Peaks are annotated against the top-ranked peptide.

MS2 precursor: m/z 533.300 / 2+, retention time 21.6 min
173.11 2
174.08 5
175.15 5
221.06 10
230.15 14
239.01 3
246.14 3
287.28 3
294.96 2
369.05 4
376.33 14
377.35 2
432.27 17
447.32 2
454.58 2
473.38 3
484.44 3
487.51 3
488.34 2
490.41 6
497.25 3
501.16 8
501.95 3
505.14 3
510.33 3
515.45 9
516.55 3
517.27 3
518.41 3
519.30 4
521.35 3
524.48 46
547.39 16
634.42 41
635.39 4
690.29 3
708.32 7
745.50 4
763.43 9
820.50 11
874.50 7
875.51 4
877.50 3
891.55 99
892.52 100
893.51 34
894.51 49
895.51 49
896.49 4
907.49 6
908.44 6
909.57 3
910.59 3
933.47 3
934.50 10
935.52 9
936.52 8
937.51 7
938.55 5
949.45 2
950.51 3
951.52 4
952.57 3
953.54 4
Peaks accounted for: 175.15 [y1] | 246.14 [y2] | 432.27 [y4] | 490.41 [b2] | 547.39 [b3] | 634.42 [b4] | 820.50 [b6] | 891.55 [b7] | 524.48 [precursor-H2O(2+)] | 635.39 [b4+i]
First choice: (+229.16)-M(+15.99)IGSSVAR (0.95)
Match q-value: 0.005
Source protein: Biogenesis of lysosome-related organelles complex 1 subunit 4 (Bloc1s4, Q8VED2)
Order not fixed by the main ion series: M1-I2, S5-V6

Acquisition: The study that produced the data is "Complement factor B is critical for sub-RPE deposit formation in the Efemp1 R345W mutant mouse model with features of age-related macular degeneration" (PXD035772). Sample from Mus musculus. For digestion, trypsin was used. The measurements used Orbitrap Fusion Lumos as the mass spectrometer and CID for fragmentation. Fragment masses are of low resolution, good to about 0.5 m/z.